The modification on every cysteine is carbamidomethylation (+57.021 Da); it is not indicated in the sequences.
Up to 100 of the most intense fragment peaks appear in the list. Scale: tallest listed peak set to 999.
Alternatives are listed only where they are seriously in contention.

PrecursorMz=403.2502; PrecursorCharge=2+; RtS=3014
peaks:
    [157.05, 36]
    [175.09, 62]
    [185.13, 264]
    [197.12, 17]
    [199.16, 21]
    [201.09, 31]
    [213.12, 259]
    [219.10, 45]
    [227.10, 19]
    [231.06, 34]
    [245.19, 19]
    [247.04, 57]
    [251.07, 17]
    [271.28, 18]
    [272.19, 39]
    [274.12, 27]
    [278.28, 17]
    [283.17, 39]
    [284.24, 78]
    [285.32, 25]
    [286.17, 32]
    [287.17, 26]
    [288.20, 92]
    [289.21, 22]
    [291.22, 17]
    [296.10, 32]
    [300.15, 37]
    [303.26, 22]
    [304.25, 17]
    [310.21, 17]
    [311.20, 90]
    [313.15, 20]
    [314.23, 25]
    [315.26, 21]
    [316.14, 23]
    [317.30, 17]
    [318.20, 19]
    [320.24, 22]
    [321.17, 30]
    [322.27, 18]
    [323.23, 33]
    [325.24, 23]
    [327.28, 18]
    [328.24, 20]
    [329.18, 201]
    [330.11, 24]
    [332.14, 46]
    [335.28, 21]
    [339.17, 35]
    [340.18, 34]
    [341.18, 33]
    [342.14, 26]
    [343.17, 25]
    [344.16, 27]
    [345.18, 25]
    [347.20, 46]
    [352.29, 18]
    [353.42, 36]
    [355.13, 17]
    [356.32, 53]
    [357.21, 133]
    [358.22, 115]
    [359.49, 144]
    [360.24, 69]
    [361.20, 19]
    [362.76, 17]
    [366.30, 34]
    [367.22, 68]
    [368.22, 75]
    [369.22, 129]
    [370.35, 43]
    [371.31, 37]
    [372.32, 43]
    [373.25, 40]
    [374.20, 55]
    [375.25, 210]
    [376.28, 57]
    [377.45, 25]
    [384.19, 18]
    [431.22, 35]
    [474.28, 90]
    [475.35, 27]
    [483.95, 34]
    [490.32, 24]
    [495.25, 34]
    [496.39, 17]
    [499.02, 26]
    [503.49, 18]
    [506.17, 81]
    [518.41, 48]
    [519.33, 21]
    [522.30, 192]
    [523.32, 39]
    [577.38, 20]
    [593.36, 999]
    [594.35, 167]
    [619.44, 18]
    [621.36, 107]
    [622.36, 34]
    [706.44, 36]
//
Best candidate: VLAFSLR
P(correct): 0.95
Competing matches: -
Mods: none | Formula: C38H64N10O9 | Theoretical neutral mass: 804.4858 Da | Mass error: +0.1 ppm | Bonds covered: 6 of 6 | Source protein: Ribosome production factor 2 homolog (TCDM_11084, V5BAA9) | Protein positions: 138-144 | Species: Trypanosoma cruzi | Observed mass: 804.486 Da
Fragment annotation: 175.09: y1 | 185.13: a2 | 213.12: b2 | 284.24: b3 | 288.20: y2 | 357.21: y3-H2O | 375.25: y3 | 376.28: y3 13C | 431.22: b4 | 522.30: y4 | 523.32: y4 13C | 593.36: y5 | 594.35: y5 13C | 706.44: y6

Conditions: Origin (species): Trypanosoma cruzi Dm28c. Experimental condition: strain: Dm28c; genotype: wild type. enzyme=trypsin. Acquisition instrument: LTQ Orbitrap XL ETD. Fragment masses are of low resolution, good to about 0.5 m/z.